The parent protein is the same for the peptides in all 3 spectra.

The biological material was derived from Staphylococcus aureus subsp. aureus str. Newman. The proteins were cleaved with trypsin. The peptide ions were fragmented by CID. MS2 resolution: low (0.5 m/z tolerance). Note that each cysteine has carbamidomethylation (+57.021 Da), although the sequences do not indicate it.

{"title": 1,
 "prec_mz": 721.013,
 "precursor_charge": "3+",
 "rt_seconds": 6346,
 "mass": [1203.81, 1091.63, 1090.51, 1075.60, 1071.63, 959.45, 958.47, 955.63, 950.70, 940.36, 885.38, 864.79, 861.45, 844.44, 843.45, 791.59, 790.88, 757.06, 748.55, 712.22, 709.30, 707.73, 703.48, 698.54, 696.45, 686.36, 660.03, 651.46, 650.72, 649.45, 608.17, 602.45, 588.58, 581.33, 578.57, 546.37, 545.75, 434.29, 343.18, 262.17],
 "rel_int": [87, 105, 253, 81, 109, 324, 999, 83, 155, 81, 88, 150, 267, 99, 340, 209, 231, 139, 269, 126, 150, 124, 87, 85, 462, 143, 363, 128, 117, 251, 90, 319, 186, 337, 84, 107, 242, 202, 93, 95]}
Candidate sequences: {"KYGSNVVLNDIDFDFGDSR": 0.99}
Explained peaks:
m/z 262.17: y2
m/z 434.29: y4
m/z 581.33: y5
m/z 696.45: y6
m/z 843.45: y7
m/z 958.47: y8
m/z 1071.63: y9
m/z 707.73: y12²⁺
m/z 757.06: y13²⁺
m/z 649.45: b6
m/z 748.55: b7
m/z 861.45: b8
m/z 1090.51: b10
m/z 545.75: b10²⁺
m/z 1203.81: b11
m/z 602.45: b11²⁺
m/z 660.03: b12²⁺
m/z 790.88: b14²⁺
m/z 864.79: b15²⁺
m/z 950.70: b17²⁺
m/z 940.36: y8-H2O
m/z 698.54: y12-H2O²⁺
m/z 650.72: y11²⁺ or b12-H2O²⁺
m/z 844.44: y7 13C
m/z 959.45: y8 13C
m/z 1091.63: b10 13C

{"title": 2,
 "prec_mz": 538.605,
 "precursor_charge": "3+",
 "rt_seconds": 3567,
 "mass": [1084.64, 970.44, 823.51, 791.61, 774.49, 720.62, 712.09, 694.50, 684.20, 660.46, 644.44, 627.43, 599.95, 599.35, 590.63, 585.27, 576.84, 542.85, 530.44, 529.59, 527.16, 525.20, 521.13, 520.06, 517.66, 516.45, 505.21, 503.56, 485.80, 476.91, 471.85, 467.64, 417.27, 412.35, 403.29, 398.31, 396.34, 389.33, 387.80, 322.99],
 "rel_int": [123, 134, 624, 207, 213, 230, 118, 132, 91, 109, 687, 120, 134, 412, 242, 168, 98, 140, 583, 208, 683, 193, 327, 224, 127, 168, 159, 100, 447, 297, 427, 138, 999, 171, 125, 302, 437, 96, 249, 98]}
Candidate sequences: {"SSLRDTYFNINQR": 0.99}
Explained peaks:
m/z 417.27: y3
m/z 530.44: y4
m/z 644.44: y5
m/z 322.99: y5²⁺
m/z 791.61: y6
m/z 396.34: y6²⁺
m/z 660.46: b6
m/z 823.51: b7
m/z 412.35: b7²⁺
m/z 970.44: b8
m/z 485.80: b8²⁺
m/z 1084.64: b9
m/z 542.85: b9²⁺
m/z 599.35: b10²⁺
m/z 627.43: y5-NH3
m/z 774.49: y6-NH3
m/z 576.84: y9-H2O²⁺
m/z 403.29: b7-H2O²⁺
m/z 476.91: b8-H2O²⁺
m/z 590.63: b10-H2O²⁺
m/z 720.62: y11²⁺ or b12²⁺

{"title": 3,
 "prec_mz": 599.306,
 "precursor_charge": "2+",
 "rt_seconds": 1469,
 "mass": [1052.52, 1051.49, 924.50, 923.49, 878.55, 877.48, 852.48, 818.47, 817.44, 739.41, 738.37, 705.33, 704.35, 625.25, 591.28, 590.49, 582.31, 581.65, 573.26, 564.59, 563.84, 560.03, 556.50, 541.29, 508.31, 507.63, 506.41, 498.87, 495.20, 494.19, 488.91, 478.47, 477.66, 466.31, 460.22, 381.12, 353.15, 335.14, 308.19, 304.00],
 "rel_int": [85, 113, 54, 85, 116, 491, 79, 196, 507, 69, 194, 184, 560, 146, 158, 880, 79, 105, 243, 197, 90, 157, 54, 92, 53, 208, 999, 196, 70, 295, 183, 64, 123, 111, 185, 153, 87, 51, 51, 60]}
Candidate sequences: {"ADGHLMINAQK": 0.99}
Explained peaks:
m/z 460.22: y4
m/z 573.26: y5
m/z 704.35: y6
m/z 817.44: y7
m/z 477.66: y8²⁺
m/z 506.41: y9²⁺
m/z 563.84: y10²⁺
m/z 381.12: b4
m/z 494.19: b5
m/z 625.25: b6
m/z 738.37: b7
m/z 852.48: b8
m/z 923.49: b9
m/z 1051.49: b10
m/z 353.15: a4
m/z 590.49: parent-H2O²⁺
m/z 495.20: b5 13C
m/z 705.33: y6 13C
m/z 739.41: b7 13C
m/z 818.47: y7 13C
m/z 924.50: b9 13C
m/z 1052.52: b10 13C

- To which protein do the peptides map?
  ABC transporter ATP-binding protein (NWMN_1867, A0A0H3K9G3).

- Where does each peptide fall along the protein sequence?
  KYGSNVVLNDIDFDFGDSR (9-27), ADGHLMINAQK (241-251), SSLRDTYFNINQR (275-287).

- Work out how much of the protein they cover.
  A total of 43 of 290 residues (15%).